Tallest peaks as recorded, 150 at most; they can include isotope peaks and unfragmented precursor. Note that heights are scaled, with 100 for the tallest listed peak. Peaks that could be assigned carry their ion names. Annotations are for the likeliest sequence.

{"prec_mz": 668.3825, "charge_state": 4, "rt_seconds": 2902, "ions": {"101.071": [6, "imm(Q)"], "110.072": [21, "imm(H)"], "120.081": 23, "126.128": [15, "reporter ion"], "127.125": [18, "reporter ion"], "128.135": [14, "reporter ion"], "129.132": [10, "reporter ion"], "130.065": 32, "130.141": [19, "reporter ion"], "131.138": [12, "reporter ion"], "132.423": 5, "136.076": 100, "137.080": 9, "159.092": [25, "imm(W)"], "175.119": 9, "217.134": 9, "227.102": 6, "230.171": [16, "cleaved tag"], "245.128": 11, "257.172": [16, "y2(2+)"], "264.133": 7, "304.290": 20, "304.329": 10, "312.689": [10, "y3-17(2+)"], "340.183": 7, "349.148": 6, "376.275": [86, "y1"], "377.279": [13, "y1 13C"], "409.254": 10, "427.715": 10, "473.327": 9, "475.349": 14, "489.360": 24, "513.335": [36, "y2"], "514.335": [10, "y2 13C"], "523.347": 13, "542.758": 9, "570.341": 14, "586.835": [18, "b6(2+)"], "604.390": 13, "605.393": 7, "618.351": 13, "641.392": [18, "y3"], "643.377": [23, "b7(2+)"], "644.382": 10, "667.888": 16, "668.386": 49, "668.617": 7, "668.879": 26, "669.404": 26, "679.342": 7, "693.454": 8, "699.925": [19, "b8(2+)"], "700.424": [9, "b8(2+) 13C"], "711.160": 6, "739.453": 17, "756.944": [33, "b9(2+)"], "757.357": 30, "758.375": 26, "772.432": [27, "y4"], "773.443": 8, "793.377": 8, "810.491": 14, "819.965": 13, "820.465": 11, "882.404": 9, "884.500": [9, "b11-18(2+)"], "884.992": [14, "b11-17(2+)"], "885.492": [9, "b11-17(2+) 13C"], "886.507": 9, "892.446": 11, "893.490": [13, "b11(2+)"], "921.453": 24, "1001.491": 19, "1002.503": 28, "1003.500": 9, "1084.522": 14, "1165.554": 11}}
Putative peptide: (tmt)-K(tmt)NDIENILNWSIMQHK(tmt)
Assignment confidence: confident
Mods: a TMT 6/10/11-plex tag on the N-terminus, a TMT 6/10/11-plex tag on K1 and a TMT 6/10/11-plex tag on K16; Mass error: +2.9 ppm; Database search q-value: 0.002; Protein: Cytoplasmic aconitate hydratase (Aco1, Q63270); Position in protein: 57-72; Species: Rattus norvegicus; Observed mass: 2669.501 Da; Stretches of unproven order: K1-N6, W10-S11

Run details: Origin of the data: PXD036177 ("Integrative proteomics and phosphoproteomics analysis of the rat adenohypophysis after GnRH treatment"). This sample is of Rattus norvegicus origin. Experimental condition: material: adenohypophysis; multiplexed conditions: negative control and GnRH (gonadorelin) treated. Cleavage enzyme: trypsin. Fragmentation: HCD; instrument: Q Exactive HF.